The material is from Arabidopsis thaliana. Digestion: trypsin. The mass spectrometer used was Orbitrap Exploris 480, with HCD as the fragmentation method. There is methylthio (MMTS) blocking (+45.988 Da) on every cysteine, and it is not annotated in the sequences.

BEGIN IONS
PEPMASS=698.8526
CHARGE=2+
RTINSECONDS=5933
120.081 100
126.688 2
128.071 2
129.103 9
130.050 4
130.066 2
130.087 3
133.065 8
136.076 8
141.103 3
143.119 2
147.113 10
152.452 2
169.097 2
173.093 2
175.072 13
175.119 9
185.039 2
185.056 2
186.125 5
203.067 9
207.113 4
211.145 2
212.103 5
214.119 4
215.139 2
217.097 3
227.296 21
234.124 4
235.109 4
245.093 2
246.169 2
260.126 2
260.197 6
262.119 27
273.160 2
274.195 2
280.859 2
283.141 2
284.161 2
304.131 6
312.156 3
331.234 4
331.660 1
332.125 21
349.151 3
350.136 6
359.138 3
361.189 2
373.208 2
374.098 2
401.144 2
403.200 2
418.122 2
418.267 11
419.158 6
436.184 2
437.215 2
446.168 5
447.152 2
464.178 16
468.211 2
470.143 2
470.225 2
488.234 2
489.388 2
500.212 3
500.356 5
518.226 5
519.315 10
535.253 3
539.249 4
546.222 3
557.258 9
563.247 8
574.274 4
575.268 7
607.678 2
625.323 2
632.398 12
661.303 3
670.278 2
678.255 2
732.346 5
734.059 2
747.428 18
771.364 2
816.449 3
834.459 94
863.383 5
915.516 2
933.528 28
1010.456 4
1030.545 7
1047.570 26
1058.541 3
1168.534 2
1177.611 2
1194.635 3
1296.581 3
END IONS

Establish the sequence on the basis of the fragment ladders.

Precursor at m/z 698.8526 and 2+, hence neutral mass 1395.691 Da.

y-ion ladder, read starting at the C-terminus, from H2O plus a proton (19.018):
y1 147.113: +128.095 = K
y2 260.197: +113.084 = L/I
y3 331.234: +71.037 = A
y4 418.267: +87.033 = S
y5 519.315: +101.048 = T
y6 632.398: +113.083 = L/I
y7 747.428: +115.030 = D
y8 834.459: +87.031 = S
y9 933.528: +99.069 = V
y10 1047.570: +114.042 = N
y11 1194.635: +147.065 = F
What remains between the final y ion and the whole peptide (MH+)? 202.06 = a gap that may be A + M, or D + S (this step gives no order)

b fragments, read from the N-terminus, starting with one proton (1.007):
b2 203.067: +202.060 = a gap that may be A + M, or D + S (this step gives no order)
b3 350.136: +147.069 = F
b4 464.178: +114.042 = N
b5 563.247: +99.069 = V

Reading, N- to C-terminus: <gap 202.060>FNVSDLTSALK (unresolved stretches are given as masses). Leu and Ile weigh the same, so both are written L.

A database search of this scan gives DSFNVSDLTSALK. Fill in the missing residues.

The gap of 202.060 is DS, calculated 202.059.
Calculated mass 1395.688 Da; observed 1395.691 Da.

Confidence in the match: 0.99
Fragment matches: y1 (147.113) | y2 (260.197) | y3 (331.234) | y4 (418.267) | y5 (519.315) | y6 (632.398) | y7 (747.428) | y8 (834.459) | y9 (933.528) | y10 (1047.570) | y11 (1194.635) | b2 (203.067) | b3 (350.136) | b4 (464.178) | b5 (563.247) | y1-H2O (129.103) | y1-NH3 (130.087) | y8-H2O (816.449) | y9-H2O (915.516) | y10-NH3 (1030.545) | y11-NH3 (1177.611) | b2-H2O (185.056) | b3-H2O (332.125) | b4-H2O (446.168) | b4-NH3 (447.152) | b5-NH3 (546.222) | a2 (175.072) | a4 (436.184) | a5 (535.253) | NV-CO internal (186.125) | SF-CO internal (207.113) | NV internal (214.119) | LT internal (215.139) | SF-H2O internal (217.097) | FN-CO internal (234.124) | SF internal (235.109) | TSA internal (260.126) | FN internal (262.119) | SFN internal (349.151) | FNV internal (361.189) | LTSA internal (373.208) | imm. F (120.081)